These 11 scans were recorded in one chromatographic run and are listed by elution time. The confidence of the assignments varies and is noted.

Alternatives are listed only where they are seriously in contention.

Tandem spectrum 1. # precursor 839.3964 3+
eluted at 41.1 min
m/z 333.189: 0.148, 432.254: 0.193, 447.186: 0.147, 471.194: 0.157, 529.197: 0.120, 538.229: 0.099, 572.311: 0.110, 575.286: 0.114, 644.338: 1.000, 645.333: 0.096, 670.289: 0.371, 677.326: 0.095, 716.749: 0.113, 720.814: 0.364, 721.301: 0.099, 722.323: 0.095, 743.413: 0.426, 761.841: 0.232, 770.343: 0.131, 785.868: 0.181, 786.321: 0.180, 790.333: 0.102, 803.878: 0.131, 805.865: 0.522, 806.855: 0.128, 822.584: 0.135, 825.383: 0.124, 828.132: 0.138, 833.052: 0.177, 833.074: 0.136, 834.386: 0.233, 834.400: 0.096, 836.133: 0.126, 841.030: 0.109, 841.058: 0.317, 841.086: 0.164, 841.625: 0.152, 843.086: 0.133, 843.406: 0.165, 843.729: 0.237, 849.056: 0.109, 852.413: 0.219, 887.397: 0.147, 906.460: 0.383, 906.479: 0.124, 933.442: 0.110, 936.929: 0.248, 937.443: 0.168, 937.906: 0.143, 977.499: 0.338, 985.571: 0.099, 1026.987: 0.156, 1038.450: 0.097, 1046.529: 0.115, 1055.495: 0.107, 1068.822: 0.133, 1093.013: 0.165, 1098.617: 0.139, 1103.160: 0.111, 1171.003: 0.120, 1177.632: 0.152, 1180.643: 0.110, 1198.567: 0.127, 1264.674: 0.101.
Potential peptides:
- THIQDNH(+57.02)DGTYTVAYVPDVTGR, very weak, 15%
- (+57.02)-THIQDNHDGTYTVAYVPDVTGR, very weak, 10%
- TH(+57.02)IQDNHDGTYTVAYVPDVTGR, very weak, 10%
Fragment annotation (best match): 333.189 [y3], 432.254 [y4], 644.338 [y6], 743.413 [y7], 906.460 [y8], 977.499 [y9], 1177.632 [y11], 538.229 [b9^2], 670.289 [b11^2], 720.814 [b12^2], 770.343 [b13^2], 805.865 [b14^2], 887.397 [b15^2], 936.929 [b16^2], 761.841 [b13-NH3^2]

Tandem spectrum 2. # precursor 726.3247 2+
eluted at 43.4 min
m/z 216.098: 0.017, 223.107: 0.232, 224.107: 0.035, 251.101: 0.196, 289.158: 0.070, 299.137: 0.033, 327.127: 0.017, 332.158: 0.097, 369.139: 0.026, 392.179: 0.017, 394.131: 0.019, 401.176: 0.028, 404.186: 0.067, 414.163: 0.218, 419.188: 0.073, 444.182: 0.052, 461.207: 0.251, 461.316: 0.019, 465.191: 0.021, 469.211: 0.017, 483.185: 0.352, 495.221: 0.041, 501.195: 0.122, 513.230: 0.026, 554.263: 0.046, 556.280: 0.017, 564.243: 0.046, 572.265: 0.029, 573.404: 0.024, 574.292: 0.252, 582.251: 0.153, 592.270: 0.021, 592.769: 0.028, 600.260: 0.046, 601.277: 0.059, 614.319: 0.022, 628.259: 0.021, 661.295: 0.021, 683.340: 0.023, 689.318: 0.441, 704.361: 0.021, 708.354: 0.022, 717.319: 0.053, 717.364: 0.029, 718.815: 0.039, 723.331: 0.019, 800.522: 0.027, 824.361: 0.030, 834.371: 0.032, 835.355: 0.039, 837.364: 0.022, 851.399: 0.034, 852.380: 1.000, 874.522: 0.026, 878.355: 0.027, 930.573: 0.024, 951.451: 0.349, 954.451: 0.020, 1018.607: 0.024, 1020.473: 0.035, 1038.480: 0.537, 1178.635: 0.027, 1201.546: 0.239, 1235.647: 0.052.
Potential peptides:
- SYYSVYDLGNN(+0.98)R, strong, 85%
- SYYSVYDLGN(+0.98)NR, very weak, 15%
Chemical formula: C64H90N16O23 | Error: -1.1 ppm | Order not shown by the fragments: S1-Y2, N10-R12
Fragment annotation (best match): 404.186 [y3], 461.207 [y4], 574.292 [y5], 689.318 [y6], 852.380 [y7], 951.451 [y8], 1038.480 [y9], 1201.546 [y10], 601.277 [y10^2], 251.101 [b2], 414.163 [b3], 501.195 [b4], 600.260 [b5], 878.355 [b7], 444.182 [y4-NH3], 834.371 [y7-H2O], 835.355 [y7-NH3], 1020.473 [y9-H2O], 592.270 [y10-H2O^2], 592.769 [y10-NH3^2], 483.185 [b4-H2O], 582.251 [b5-H2O], 223.107 [a2], 572.265 [a5], 717.319 [p-H2O^2], 392.179 [internal YDL], 513.230 [internal YYSV]

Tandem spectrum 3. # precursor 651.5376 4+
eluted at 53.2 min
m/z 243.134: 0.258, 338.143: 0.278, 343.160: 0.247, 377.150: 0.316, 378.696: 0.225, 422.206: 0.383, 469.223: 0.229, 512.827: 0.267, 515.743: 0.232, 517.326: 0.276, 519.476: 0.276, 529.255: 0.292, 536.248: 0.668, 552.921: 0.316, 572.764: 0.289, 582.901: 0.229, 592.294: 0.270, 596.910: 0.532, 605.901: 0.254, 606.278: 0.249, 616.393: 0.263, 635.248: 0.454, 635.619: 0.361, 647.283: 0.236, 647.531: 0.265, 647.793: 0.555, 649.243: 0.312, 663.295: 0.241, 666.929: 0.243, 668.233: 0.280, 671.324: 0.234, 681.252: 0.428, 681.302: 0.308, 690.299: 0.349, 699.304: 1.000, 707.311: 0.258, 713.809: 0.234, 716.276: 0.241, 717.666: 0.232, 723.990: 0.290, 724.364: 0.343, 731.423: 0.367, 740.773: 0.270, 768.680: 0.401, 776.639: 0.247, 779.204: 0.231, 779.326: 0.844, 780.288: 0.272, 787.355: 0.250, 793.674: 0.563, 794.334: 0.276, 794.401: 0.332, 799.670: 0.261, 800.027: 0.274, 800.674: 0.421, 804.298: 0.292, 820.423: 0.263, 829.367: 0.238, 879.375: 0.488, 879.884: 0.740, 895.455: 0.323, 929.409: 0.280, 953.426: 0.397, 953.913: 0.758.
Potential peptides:
- AHEPTYFTVDC(+57.02)AEAGQGDVSIGIK and a potassium ion in place of a proton (+37.956 Da), position not fixed by the fragments, weak, 40%
Fragment annotation: 517.326 [y5], 616.393 [y6], 731.423 [y7], 606.278 [y12^2], 779.326 [y15^2], 879.375 [y17^2], 338.143 [b3], 536.248 [b5], 699.304 [b6], 780.288 [b13^2], 681.302 [b6-H2O], 929.409 [b8-H2O], 647.283 [p-NH3^4], 647.531 [p-NH3^4 isotope], 879.884 [y17^2 isotope]

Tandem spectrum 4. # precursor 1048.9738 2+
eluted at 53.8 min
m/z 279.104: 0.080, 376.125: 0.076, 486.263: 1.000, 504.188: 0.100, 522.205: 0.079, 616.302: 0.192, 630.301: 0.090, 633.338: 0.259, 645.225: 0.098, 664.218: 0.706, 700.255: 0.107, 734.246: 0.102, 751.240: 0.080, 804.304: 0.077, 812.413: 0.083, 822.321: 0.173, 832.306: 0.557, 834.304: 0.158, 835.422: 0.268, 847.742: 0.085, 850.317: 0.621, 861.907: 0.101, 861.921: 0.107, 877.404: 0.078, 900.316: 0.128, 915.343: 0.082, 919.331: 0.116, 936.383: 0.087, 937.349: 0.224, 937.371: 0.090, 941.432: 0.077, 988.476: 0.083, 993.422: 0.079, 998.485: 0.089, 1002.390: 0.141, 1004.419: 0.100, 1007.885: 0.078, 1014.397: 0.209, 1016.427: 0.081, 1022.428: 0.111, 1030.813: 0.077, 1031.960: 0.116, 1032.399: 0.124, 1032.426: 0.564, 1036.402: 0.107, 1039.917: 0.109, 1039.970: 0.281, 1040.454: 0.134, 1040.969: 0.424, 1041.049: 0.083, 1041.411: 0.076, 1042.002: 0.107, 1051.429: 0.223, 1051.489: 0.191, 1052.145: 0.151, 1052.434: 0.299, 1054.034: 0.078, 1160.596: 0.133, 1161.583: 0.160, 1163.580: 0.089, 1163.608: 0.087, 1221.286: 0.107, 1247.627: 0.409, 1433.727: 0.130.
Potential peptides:
- (+57.02)-GTC(+57.02)QC(+57.02)SVSLPDTTFPVDR, moderate, 75%
Fragment annotation: 486.263 [y4], 633.338 [y5], 1160.596 [y10], 1247.627 [y11], 1433.727 [y13], 941.432 [y16^2], 376.125 [b3], 504.188 [b4], 664.218 [b5], 850.317 [b7], 937.349 [b8], 832.306 [b7-H2O], 919.331 [b8-H2O], 1032.426 [b9-H2O], 822.321 [a7], 1039.970 [p-H2O^2], 1040.454 [p-NH3^2]

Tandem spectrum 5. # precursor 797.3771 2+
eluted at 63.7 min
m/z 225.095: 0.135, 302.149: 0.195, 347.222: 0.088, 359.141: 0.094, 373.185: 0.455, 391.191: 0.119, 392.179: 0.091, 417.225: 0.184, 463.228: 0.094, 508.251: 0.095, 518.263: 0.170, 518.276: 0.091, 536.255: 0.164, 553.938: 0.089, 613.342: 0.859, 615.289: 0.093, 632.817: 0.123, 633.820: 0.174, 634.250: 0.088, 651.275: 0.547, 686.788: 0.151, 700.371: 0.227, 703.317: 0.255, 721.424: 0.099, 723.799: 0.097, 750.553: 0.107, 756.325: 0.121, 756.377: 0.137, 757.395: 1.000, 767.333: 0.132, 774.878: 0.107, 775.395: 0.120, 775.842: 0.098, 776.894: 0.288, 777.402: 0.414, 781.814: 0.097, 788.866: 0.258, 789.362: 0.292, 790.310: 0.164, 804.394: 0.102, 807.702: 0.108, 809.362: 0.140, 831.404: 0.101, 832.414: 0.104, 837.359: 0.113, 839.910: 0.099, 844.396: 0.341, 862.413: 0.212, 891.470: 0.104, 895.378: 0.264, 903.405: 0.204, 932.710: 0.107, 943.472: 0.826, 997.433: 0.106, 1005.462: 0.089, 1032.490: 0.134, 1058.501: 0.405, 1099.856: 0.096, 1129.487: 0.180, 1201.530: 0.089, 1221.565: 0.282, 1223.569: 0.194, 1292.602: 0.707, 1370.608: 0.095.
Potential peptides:
- (+26.02)-FQAYDWGSPVQNR, strong, 85%
Error: +1.5 ppm | Order not shown by the fragments: F1-Q2, P9-V10, Q11-R13
Fragment annotation: 417.225 [y3], 613.342 [y5], 700.371 [y6], 757.395 [y7], 943.472 [y8], 1058.501 [y9], 1221.565 [y10], 1292.602 [y11], 302.149 [b2], 373.185 [b3], 536.255 [b4], 651.275 [b5], 837.359 [b6], 463.228 [y8-H2O^2], 634.250 [b5-NH3], 809.362 [a6], 788.866 [p-NH3^2], 789.362 [p-NH3^2 isotope]

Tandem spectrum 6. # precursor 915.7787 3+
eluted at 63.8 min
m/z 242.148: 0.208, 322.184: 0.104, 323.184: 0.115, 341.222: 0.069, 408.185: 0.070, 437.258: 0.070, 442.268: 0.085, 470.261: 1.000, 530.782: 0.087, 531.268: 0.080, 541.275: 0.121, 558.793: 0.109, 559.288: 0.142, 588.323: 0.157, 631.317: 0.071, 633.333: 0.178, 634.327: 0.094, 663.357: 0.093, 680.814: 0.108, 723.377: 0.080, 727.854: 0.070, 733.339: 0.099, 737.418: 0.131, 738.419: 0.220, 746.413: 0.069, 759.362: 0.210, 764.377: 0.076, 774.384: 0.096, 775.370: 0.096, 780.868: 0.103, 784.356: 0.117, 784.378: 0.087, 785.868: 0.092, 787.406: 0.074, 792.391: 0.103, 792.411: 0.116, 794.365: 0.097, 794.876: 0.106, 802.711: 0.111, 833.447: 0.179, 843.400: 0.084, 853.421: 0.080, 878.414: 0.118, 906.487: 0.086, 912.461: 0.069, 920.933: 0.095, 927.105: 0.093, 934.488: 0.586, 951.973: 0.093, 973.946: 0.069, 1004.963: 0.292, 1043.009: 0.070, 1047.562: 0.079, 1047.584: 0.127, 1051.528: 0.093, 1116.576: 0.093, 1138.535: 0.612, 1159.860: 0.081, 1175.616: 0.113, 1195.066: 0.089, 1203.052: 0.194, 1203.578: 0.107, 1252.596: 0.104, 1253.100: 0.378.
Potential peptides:
- LQVEPAVDT(-18.01)SGVQC(+57.02)YGPGIEGQGVFR, very weak, 15%
- LQVEPAVD(-18.01)TSGVQC(+57.02)YGPGIEGQGVFR, very weak, 10%
- LQVEPAVDTS(-18.01)GVQC(+57.02)YGPGIEGQGVFR, very weak, 10%
Fragment annotation (best match): 322.184 [y2], 663.357 [y6], 792.391 [y7], 1116.576 [y11], 558.793 [y11^2], 784.378 [y14^2], 1004.963 [y19^2], 1138.535 [y22^2], 1203.052 [y23^2], 1252.596 [y24^2], 242.148 [b2], 341.222 [b3], 470.261 [b4], 737.418 [b7], 774.384 [y7-H2O], 775.370 [y7-NH3], 631.317 [y12-H2O^2], 853.421 [y16-H2O^2], 442.268 [a4]

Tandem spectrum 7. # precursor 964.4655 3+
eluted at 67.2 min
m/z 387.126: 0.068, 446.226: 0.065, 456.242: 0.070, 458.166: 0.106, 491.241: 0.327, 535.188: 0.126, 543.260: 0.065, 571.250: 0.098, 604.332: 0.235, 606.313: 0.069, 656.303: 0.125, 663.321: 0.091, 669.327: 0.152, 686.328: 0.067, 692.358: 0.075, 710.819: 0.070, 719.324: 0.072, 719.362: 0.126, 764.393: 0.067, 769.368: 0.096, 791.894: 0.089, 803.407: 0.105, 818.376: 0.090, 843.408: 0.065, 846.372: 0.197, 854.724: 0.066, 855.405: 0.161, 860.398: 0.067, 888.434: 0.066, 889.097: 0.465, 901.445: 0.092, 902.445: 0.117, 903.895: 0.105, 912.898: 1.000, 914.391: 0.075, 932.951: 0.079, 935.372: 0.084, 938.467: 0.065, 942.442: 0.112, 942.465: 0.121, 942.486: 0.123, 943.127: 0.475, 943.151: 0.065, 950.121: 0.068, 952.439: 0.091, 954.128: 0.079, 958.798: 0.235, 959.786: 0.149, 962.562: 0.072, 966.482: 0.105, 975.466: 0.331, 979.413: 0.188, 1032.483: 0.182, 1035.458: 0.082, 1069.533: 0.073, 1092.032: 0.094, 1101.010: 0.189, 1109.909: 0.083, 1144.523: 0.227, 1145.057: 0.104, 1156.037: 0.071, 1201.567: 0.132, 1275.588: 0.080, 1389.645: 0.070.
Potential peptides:
- LDVYLSHNPAGTSVQNM(+15.99)FHW(+31.99)TQAVK, very weak, 35%
Fragment annotation: 764.393 [y6], 901.445 [y7], 719.324 [y11^2], 975.466 [y17^2], 1032.483 [y18^2], 1101.010 [y19^2], 1144.523 [y20^2], 855.405 [y22^3], 1389.645 [y24^2], 491.241 [b4], 604.332 [b5], 942.465 [b8], 791.894 [b15^2], 710.819 [y11-NH3^2], 669.327 [b13-H2O^2], 719.362 [b14-NH3^2], 943.127 [p-CH4SO^3], 958.798 [p-NH3^3]

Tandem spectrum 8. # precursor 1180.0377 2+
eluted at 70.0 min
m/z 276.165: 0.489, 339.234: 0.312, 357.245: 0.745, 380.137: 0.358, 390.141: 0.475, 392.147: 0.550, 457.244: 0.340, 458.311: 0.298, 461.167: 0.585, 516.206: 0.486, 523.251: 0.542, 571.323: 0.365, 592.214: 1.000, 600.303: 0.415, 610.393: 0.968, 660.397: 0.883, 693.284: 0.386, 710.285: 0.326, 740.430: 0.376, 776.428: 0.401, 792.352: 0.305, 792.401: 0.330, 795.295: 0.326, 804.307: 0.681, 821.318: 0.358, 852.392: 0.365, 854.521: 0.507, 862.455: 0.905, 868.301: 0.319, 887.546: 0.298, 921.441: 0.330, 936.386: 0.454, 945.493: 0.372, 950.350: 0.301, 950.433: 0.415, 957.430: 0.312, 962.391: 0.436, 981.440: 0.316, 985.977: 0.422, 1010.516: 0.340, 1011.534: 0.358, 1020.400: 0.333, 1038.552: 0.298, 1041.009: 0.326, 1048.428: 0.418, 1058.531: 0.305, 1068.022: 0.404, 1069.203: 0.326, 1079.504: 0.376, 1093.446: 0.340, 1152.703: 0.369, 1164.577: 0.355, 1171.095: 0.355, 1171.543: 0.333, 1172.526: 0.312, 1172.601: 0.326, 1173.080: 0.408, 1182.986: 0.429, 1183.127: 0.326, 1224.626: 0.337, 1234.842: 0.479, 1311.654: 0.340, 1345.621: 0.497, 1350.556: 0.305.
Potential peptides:
- MQ(+0.98)EAMTQEVSDVFSDTTTPIK, moderate, 75%
Fragment annotation: 357.245 [y3], 660.397 [y6], 862.455 [y8], 390.141 [b3], 461.167 [b4], 592.214 [b5], 821.318 [b7], 950.350 [b8], 1350.556 [b12], 1041.009 [y19-H2O^2], 1171.543 [p-NH3^2]

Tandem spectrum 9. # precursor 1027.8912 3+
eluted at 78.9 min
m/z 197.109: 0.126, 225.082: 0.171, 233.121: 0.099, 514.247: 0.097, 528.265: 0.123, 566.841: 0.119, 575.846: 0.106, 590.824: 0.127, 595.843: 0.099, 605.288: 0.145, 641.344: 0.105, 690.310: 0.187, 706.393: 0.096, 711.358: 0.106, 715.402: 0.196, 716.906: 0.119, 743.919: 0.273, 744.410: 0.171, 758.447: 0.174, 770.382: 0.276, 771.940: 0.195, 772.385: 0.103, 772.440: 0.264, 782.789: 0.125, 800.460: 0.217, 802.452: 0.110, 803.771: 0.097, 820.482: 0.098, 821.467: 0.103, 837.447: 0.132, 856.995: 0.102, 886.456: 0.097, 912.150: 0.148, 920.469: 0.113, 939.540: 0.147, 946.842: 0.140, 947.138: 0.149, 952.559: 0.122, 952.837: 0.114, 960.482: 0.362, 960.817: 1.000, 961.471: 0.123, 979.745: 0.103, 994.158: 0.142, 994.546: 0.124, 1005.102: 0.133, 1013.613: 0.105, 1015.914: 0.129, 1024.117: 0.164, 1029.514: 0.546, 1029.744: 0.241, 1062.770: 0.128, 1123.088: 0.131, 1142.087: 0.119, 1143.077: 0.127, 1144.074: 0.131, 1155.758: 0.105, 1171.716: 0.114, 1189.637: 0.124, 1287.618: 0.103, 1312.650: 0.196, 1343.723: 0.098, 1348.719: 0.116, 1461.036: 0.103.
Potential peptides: no peptide assigned

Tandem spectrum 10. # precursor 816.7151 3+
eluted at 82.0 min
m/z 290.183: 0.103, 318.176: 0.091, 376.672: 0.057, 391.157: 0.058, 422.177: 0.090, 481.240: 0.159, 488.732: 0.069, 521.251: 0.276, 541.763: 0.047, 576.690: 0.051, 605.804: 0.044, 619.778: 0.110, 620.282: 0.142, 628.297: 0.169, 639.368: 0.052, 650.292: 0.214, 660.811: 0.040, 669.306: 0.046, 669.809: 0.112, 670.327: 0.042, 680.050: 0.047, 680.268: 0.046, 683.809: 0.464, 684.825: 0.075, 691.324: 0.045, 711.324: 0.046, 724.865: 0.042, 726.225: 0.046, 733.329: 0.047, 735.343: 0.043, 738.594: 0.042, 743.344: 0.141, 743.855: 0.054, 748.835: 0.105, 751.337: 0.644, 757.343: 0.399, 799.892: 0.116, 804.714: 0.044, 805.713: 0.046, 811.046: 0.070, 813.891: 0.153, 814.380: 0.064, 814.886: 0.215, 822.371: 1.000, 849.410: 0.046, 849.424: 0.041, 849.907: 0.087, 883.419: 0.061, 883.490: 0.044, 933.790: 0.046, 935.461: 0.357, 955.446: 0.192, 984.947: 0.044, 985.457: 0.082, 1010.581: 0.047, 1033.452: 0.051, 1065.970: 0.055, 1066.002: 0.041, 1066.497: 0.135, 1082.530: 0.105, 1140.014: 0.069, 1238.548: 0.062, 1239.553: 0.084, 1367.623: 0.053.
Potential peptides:
- (+57.02)-IFYPHNFFDQFLATEVC(+57.02)SR, weak, 55%
Fragment annotation: 422.177 [y3], 521.251 [y4], 650.292 [y5], 751.337 [y6], 822.371 [y7], 935.461 [y8], 1082.530 [y9], 541.763 [y9^2], 605.804 [y10^2], 1066.002 [y17^2], 318.176 [b2], 481.240 [b3], 488.732 [b7^2], 1238.548 [b9], 619.778 [b9^2], 683.809 [b10^2], 757.343 [b11^2], 813.891 [b12^2], 849.410 [b13^2], 733.329 [y6-H2O], 748.835 [b11-NH3^2], 955.446 [b15-H2O^2], 290.183 [a2], 811.046 [p-NH3^3], 391.157 [internal FDQ], 620.282 [b9^2 isotope], 849.907 [b13^2 isotope], 1239.553 [b9 isotope]

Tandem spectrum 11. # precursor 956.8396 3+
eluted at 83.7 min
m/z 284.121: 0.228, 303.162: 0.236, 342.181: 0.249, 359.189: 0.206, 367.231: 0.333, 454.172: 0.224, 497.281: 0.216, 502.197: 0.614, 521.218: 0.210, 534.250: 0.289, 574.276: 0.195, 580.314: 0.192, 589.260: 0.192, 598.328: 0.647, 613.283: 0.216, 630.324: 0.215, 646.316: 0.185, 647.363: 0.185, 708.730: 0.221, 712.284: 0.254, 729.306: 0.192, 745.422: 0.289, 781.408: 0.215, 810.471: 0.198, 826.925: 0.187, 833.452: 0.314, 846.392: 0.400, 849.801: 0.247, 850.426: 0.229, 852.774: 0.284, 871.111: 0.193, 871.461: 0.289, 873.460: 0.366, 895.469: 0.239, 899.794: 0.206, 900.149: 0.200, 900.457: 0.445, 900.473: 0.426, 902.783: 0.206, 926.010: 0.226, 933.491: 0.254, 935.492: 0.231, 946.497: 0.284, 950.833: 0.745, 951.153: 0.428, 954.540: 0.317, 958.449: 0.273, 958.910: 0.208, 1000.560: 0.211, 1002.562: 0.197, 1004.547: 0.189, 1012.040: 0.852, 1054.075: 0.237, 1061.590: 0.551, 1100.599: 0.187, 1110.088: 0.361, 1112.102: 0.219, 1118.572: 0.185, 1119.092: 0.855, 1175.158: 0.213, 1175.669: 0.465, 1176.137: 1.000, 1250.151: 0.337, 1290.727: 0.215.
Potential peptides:
- GISNM(+15.99)LDVN(+0.98)GLFTLSHITQLVLSHNK, moderate, 80%
Fragment annotation: 598.328 [y5], 810.471 [y7], 745.422 [y13^2], 926.010 [y16^2], 954.540 [y17^2], 1012.040 [y18^2], 1061.590 [y19^2], 1119.092 [y20^2], 871.111 [y23^3], 846.392 [b8], 580.314 [y5-H2O], 1110.088 [y20-H2O^2], 502.197 [b5-NH3], 729.306 [b7-H2O], 935.492 [p-CH4SO^3], 950.833 [p-H2O^3], 951.153 [p-NH3^3]

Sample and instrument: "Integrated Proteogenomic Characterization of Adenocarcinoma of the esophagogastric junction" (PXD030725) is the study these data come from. Species sampled: Homo sapiens. The sample: material: esophagogastric junction tissue. The peptides come from proteins digested with trypsin. Acquisition was done on autoflex.